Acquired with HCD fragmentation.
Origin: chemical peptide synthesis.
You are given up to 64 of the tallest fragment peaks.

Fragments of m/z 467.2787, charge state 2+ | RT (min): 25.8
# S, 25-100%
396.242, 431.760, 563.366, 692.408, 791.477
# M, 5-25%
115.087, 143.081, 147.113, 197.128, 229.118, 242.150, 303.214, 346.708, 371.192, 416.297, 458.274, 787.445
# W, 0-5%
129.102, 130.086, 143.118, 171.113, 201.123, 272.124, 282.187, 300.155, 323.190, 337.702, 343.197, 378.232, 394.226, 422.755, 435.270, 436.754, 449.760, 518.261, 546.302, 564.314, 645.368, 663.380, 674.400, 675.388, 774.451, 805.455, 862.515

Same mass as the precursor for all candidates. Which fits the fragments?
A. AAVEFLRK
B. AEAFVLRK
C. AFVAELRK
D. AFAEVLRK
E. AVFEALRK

Result: A, AAVEFLRK. Matches among the b and y ions: 17 for A, 9 for B, 8 for C, 8 for D and 9 for E.

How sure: 0.99
Explained peaks: 147.113 (y1) | 303.214 (y2) | 416.297 (y3) | 563.366 (y4) | 282.187 (y4++) | 692.408 (y5) | 346.708 (y5++) | 791.477 (y6) | 396.242 (y6++) | 862.515 (y7) | 431.760 (y7++) | 143.081 (b2) | 242.150 (b3) | 371.192 (b4) | 518.261 (b5) | 787.445 (b7) | 394.226 (b7++) | 129.102 (y1-H2O) | 130.086 (y1-NH3) | 674.400 (y5-H2O) | 675.388 (y5-NH3) | 337.702 (y5-H2O++) | 774.451 (y6-NH3) | 422.755 (y7-H2O++) | 115.087 (a2) | 343.197 (a4) | 458.274 (p-H2O++) | 143.118 (internal-AV-CO) | 171.113 (internal-AV) | 201.123 (internal-VE-CO) | 229.118 (internal-VE) | 300.155 (internal-AVE) | 546.302 (internal-EFLR)